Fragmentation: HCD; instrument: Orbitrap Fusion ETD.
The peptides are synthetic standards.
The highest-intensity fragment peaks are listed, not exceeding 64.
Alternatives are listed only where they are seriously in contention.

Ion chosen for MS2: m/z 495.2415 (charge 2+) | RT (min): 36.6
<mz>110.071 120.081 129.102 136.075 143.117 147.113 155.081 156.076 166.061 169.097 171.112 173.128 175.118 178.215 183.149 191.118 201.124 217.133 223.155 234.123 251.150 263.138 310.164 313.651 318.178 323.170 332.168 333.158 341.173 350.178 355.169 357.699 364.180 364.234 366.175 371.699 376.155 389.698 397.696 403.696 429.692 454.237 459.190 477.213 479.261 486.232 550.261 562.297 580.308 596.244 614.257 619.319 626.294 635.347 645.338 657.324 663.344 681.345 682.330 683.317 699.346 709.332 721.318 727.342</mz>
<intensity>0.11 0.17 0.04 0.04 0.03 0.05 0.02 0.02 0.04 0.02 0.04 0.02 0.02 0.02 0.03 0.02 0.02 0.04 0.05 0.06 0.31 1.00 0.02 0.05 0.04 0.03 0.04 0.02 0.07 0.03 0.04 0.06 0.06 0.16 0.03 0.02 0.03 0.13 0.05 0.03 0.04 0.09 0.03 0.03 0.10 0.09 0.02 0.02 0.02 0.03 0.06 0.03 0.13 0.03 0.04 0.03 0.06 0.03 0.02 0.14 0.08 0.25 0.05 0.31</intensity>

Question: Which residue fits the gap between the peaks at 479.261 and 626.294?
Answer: Delta = 147.033; match: methionine (M) with oxidation (residue mass 147.035).

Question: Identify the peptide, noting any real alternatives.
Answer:
1. LHIDM(ox)TPF (0.99)

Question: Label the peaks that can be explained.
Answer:
mz,ion
263.138,y2
251.150,b2
364.234,b3
479.261,b4
626.294,b5
313.651,b5++
727.342,b6
721.318,y6-H2O
429.692,y7-H2O++
562.297,b5-CH4SO
663.344,b6-CH4SO
709.332,b6-H2O
355.169,b6-H2O++
403.696,b7-H2O++
223.155,a2
699.346,a6
486.232,precursor-H2O++
366.175,HID internal
376.155,IDM(ox) internal
110.071,imm(H)
120.081,imm(F)

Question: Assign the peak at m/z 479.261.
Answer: Peak m/z 479.261 -> b4: the first 4 residues (LHID), charge 1+.

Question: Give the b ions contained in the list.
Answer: b2, b3, b4, b5 and b6.